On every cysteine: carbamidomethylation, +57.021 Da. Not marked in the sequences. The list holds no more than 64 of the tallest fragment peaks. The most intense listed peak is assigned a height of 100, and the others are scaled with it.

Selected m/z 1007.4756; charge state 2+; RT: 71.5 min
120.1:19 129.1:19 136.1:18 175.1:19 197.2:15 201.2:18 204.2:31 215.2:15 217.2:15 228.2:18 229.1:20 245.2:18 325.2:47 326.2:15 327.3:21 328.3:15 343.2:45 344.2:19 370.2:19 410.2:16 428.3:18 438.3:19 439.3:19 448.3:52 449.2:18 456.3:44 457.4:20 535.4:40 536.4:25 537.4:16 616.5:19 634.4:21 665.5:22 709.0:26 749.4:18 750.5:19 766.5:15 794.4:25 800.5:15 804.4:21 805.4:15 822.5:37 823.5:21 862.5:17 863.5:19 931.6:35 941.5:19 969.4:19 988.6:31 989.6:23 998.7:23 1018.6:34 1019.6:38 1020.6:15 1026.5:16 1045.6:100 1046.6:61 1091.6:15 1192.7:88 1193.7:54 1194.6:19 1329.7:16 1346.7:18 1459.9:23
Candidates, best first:
1. (-17.03)-QEELDSHFGGPAFLAWAR (confident)
Calculated monoisotopic mass: 2012.9381 Da
Precursor mass error: -0.7 ppm
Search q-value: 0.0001
Residues the ladder does not order: Q1-E3, P11-F13, L14-A17
Assigned peaks:
120.1 19 imm. F
129.1 19 unassigned
136.1 18 unassigned
175.1 19 y1
197.2 15 unassigned
201.2 18 unassigned
204.2 31 unassigned
215.2 15 unassigned
217.2 15 unassigned
228.2 18 y2-H2O
229.1 20 y2-NH3
245.2 18 unassigned
325.2 47 unassigned
326.2 15 unassigned
327.3 21 unassigned
328.3 15 unassigned
343.2 45 unassigned
344.2 19 unassigned
370.2 19 b3
410.2 16 unassigned
428.3 18 unassigned
438.3 19 unassigned
439.3 19 unassigned
448.3 52 unassigned
449.2 18 unassigned
456.3 44 unassigned
457.4 20 unassigned
535.4 40 unassigned
536.4 25 unassigned
537.4 16 unassigned
616.5 19 y5
634.4 21 unassigned
665.5 22 y12²⁺
709.0 26 y13²⁺
749.4 18 unassigned
750.5 19 unassigned
766.5 15 y14²⁺
794.4 25 a7
800.5 15 unassigned
804.4 21 b7-H2O
805.4 15 unassigned
822.5 37 b7
823.5 21 b7 isotope
862.5 17 unassigned
863.5 19 unassigned
931.6 35 y8
941.5 19 a8
969.4 19 b8
988.6 31 y9
989.6 23 y9 isotope
998.7 23 prec-H2O²⁺
1018.6 34 unassigned
1019.6 38 unassigned
1020.6 15 unassigned
1026.5 16 b9
1045.6 100 y10
1046.6 61 y10 isotope
1091.6 15 unassigned
1192.7 88 y11
1193.7 54 y11 isotope
1194.6 19 unassigned
1329.7 16 y12
1346.7 18 unassigned
1459.9 23 unassigned

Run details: The sample under study is from Exaiptasia diaphana. Conditions of this sample: material: host tissue fraction (symbionts removed). Protease: trypsin. Which instrument and fragmentation? Orbitrap Fusion Lumos and HCD. Fragment m/z values are accurate only to about 0.5.